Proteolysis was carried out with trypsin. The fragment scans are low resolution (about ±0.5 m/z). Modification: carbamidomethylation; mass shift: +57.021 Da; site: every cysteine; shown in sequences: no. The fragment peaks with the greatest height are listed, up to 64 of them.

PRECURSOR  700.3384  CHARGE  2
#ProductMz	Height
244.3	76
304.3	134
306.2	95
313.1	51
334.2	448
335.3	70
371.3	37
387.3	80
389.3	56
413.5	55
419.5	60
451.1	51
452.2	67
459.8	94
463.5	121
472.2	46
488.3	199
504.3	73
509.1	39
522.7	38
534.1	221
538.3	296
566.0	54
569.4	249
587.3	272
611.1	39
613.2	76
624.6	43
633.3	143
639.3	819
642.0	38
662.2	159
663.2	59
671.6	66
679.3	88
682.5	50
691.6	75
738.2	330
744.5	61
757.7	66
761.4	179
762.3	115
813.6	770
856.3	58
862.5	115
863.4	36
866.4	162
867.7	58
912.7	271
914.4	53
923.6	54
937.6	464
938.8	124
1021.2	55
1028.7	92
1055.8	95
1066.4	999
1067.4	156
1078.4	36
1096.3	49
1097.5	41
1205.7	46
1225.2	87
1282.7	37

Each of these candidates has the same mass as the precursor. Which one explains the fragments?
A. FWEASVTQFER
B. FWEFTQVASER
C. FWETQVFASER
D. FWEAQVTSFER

The answer is D. The b and y ions that match come to 10 for A, 9 for B, 9 for C and 16 for D.

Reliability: 99%
Marked peaks:
- 304.3: y2
- 451.1: y3
- 538.3: y4
- 639.3: y5
- 738.2: y6
- 866.4: y7
- 937.6: y8
- 1066.4: y9
- 334.2: b2
- 463.5: b3
- 534.1: b4
- 662.2: b5
- 761.4: b6
- 862.5: b7
- 1096.3: b9
- 1078.4: b9-H2O
- 306.2: a2
- 663.2: b5 isotope
- 762.3: b6 isotope
- 863.4: b7 isotope
- 1067.4: y9 isotope
- 1097.5: b9 isotope